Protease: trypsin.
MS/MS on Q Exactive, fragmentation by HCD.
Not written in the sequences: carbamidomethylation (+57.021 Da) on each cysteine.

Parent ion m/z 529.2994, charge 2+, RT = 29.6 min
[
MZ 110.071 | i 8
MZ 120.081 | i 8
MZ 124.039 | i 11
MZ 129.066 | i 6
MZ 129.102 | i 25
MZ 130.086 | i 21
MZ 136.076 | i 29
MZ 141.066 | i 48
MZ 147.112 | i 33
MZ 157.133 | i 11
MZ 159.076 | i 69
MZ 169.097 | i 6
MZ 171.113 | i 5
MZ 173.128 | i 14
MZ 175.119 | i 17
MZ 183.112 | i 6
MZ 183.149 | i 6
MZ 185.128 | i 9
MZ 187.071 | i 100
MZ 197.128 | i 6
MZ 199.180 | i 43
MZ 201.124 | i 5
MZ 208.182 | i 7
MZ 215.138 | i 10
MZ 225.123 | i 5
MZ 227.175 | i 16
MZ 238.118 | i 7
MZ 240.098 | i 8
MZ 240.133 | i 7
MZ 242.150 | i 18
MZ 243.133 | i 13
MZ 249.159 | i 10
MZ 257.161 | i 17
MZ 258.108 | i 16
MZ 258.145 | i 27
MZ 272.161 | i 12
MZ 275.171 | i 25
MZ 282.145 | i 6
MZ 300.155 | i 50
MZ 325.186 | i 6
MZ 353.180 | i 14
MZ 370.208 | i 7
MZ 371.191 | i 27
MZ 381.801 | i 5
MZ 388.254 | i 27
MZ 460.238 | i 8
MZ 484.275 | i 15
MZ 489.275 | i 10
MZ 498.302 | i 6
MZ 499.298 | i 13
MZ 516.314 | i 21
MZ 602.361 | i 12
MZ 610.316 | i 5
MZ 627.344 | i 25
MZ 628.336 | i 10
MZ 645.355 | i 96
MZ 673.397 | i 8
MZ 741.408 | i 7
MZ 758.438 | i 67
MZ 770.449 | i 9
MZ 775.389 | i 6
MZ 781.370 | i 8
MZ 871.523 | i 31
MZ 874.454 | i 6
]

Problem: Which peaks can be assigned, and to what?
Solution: y1 = 147.11 | y2 = 275.17 | y3 = 388.25 | y4 = 516.31 | y5 = 645.36 | y6 = 758.44 | y7 = 871.52 | b2 = 187.07 | b3 = 300.16 | y1-H2O = 129.10 | y1-NH3 = 130.09 | y2-H2O = 257.16 | y2-NH3 = 258.15 | y4-H2O = 498.30 | y5-H2O = 627.34 | y6-NH3 = 741.41 | b3-H2O = 282.15 | a2 = 159.08 | a3 = 272.16 | int. LI-CO = 199.18 | int. EL-CO = 215.14 | int. EL-H2O = 225.12 | int. LI = 227.18 | int. EQ-H2O = 240.10 | int. QL = 242.15 | int. EL = 243.13 | int. EQ = 258.11 | int. IEQ-H2O = 353.18 | int. QLQ = 370.21 | int. IEQ = 371.19 | int. LIEQ = 484.28

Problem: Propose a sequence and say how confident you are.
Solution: GELIEQLQK
Estimated confidence: very high

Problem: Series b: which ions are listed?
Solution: b2 and b3.